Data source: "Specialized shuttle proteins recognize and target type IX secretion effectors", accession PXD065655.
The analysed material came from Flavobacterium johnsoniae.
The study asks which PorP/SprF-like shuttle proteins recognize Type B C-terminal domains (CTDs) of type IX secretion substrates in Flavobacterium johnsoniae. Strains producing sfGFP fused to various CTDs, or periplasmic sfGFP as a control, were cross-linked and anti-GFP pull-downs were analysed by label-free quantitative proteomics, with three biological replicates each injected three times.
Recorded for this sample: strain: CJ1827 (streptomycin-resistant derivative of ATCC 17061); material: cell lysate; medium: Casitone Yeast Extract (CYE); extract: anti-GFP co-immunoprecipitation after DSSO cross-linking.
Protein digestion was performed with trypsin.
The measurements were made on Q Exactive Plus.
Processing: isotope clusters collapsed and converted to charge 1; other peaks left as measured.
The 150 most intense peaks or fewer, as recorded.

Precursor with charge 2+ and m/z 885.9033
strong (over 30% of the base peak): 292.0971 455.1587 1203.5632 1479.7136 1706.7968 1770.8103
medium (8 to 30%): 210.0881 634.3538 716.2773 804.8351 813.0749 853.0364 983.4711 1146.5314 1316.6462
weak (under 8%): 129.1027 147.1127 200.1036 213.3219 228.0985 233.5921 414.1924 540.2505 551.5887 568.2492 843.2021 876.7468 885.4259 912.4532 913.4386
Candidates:
* [+57.0215]-SM[+15.9949]YIGYAYDRETTK (confidence 0.80)
* something else (confidence 0.20)
Fragment annotation: 147.1127: y1, 634.3538: y5, 912.4532: y7, 983.4711: y8, 1146.5314: y9, 1203.5632: y10, 1316.6462: y11, 1479.7136: y12, 292.0971: b2, 455.1587: b3, 568.2492: b4, 129.1027: y1-H2O, 228.0985: b2-CH4SO, 540.2505: a4, 1770.8103: precursor